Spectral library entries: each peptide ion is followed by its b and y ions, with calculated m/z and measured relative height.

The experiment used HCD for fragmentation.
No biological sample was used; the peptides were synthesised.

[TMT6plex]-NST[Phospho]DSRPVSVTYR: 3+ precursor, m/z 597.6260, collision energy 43
175.1190 57 y(1)
338.1823 6 y(2)
344.2131 22 b(1)
362.7030 4 y(6)^2
411.2294 6 y(7)^2
431.2452 8 b(2)
439.2299 7 y(3)
489.2800 2 y(8)^2
532.7960 100 y(9)^2
538.2984 7 y(4)
590.3094 2 y(10)^2
625.3304 36 y(5)
724.3988 11 y(6)
821.4516 69 y(7)

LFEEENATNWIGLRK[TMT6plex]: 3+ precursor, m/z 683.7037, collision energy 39
261.1598 78 b(2)
351.7448 29 y(4)^2
376.2757 84 y(1)
390.2024 13 b(3)
408.2869 22 y(5)^2
501.3265 36 y(6)^2
558.3480 45 y(7)^2
608.8718 89 y(8)^2
644.3904 73 y(9)^2
701.4119 100 y(10)^2
702.4824 21 y(4)
765.9331 80 y(11)^2
815.5665 15 y(5)
830.4544 67 y(12)^2
894.9757 55 y(13)^2
968.5099 10 y(14)^2
1001.6458 10 y(6)
1115.6887 9 y(7)
1216.7363 7 y(8)

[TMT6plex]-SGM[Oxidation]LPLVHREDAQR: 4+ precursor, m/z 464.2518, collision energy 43
175.1190 21 y(1)
303.1775 1 y(2)
317.2022 7 b(1)
374.2237 100 b(2)
387.6963 2 y(6)^2
456.2257 7 y(7)^2
489.2416 3 y(4)
505.7599 13 y(8)^2
521.2591 34 b(3)
562.3020 11 y(9)^2
610.8284 18 y(10)^2
618.2842 5 y(5)
634.3431 5 b(4)

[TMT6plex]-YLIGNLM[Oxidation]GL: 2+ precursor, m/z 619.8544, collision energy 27
132.1019 2 y(1)
189.1234 13 y(2)
336.1588 44 y(3)
393.2336 4 b(1)
449.2428 8 y(4)
506.3176 18 b(2)
563.2858 1 y(5)
619.4017 70 b(3)
676.4232 11 b(4)
733.3913 2 y(7)
790.4661 100 b(5)
903.5501 70 b(6)
1050.5856 9 b(7)
1107.6069 5 b(8)

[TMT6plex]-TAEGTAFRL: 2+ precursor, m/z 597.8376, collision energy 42
132.1019 9 y(1)
288.2030 13 y(2)
331.2179 46 b(1)
402.2550 35 b(2)
506.3085 12 y(4)
531.2976 56 b(3)
532.2903 34 b(8)^2
588.3190 54 b(4)
664.3777 55 y(6)
689.3668 100 b(5)
760.4039 91 b(6)
793.4203 13 y(7)
864.4574 29 y(8)
907.4723 31 b(7)

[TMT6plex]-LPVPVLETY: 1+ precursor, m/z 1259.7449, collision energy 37
182.0812 2 y(1)
283.1288 7 y(2)
343.2543 100 b(1)
440.3070 51 b(2)
539.3754 64 b(3)
636.4282 3 b(4)
721.3767 6 y(6)
735.4966 12 b(5)
848.5807 5 b(6)
977.6233 3 b(7)

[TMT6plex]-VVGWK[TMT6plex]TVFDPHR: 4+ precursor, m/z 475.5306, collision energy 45
156.5926 4 y(2)^2
175.1190 58 y(1)
205.1190 15 y(3)^2
312.1779 28 y(2)
329.2386 49 b(1)
409.2306 100 y(3)
410.2382 20 y(8)^3
428.3070 27 b(2)
485.3285 43 b(3)
514.8365 36 b(5)^2
524.2576 3 y(4)
565.3604 9 b(6)^2
671.3260 4 y(5)
671.4078 5 b(4)
688.4288 8 b(8)^2
770.3944 1 y(6)

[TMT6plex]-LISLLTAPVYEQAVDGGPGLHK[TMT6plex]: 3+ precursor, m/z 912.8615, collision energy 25
257.1710 13 y(2)^2
313.7130 7 y(3)^2
342.2237 7 y(4)^2
343.2543 40 b(1)
376.2757 87 y(1)
390.7501 80 y(5)^2
419.2608 40 y(6)^2
447.7716 100 y(7)^2
456.3383 27 b(2)
505.2850 33 y(8)^2
513.3347 93 y(2)
543.3704 20 b(3)
554.8193 33 y(9)^2
590.3378 33 y(10)^2
626.4187 13 y(3)
654.3671 13 y(11)^2
656.4544 33 b(4)
683.4402 13 y(4)
718.8884 13 y(12)^2
769.5385 67 b(5)
780.4929 67 y(5)
800.4200 13 y(13)^2
837.5144 20 y(6)
870.5862 67 b(6)
894.5359 87 y(7)
898.4807 47 y(15)^2